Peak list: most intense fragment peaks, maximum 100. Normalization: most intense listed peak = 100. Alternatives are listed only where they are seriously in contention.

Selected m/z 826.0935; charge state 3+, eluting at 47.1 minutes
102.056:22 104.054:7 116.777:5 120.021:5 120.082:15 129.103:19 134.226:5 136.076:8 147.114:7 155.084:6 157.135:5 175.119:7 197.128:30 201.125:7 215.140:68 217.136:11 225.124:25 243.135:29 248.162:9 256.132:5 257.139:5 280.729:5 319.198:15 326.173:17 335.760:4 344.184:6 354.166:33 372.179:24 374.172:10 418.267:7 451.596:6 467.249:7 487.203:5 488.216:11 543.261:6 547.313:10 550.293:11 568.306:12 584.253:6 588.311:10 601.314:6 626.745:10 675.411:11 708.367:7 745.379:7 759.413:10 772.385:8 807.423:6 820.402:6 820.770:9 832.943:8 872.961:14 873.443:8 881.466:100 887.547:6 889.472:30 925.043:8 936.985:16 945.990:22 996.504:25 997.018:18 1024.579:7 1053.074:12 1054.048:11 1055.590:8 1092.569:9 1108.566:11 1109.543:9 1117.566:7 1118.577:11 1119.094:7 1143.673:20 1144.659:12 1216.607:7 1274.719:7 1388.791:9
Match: not identified
Precursor neutral mass: 2475.259 Da

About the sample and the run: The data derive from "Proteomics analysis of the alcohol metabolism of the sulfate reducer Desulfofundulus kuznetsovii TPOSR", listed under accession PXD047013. Species of origin: Desulfofundulus sp. TPOSR. Experimental condition: strain: TPOSR (DSM 110707); genome: GCF_011393055.1; material: cells; treatment: lactate (20 mM) as electron donor; time: mid-exponential phase. The enzyme used for digestion was trypsin. Fragmentation was carried out by HCD, with Orbitrap Exploris 480 as the instrument.